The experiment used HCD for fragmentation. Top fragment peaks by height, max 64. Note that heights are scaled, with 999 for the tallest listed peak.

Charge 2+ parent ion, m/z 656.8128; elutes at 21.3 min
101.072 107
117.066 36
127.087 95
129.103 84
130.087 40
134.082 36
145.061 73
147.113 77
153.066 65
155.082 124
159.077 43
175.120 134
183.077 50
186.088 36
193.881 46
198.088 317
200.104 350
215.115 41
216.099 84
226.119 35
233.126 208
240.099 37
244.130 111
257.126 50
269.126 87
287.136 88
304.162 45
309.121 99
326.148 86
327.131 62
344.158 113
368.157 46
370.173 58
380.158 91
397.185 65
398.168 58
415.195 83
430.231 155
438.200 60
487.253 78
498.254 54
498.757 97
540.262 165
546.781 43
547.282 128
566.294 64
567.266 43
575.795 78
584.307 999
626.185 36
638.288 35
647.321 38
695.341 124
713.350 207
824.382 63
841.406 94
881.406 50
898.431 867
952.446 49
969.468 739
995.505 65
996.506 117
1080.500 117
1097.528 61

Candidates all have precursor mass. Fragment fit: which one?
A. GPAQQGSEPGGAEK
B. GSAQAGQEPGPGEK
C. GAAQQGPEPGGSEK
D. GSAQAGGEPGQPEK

GSAQAGQEPGPGEK, choice B. Series b and y, matched ions: 3 for A, 13 for B, 2 for C and 9 for D.

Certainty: 0.99
Peak assignments: 101.072 imm Q, 117.066 a(2), 127.087 internal PG-28, 129.103 y(1)-18, 130.087 y(1)-17, 145.061 b(2), 147.113 y(1), 155.082 internal PG, 159.077 internal SA, 186.088 internal GQ, 198.088 b(3)-18, 200.104 internal AQ, 216.099 b(3), 257.126 internal QAG, 269.126 internal SAQ-18, 287.136 internal SAQ, 326.148 b(4)-18, 327.131 b(4)-17, 344.158 b(4), 397.185 b(5)-18, 398.168 b(5)-17, 415.195 b(5), 430.231 y(4), 438.200 internal PGPGE, 487.253 y(5), 540.262 y(11)-18^2, 566.294 y(6)-18, 584.307 y(6), 695.341 y(7)-18, 713.350 y(7), 824.382 y(8)-17, 841.406 y(8), 881.406 y(9)-17, 898.431 y(9), 952.446 y(10)-17, 969.468 y(10), 1080.500 y(11)-17, 1097.528 y(11)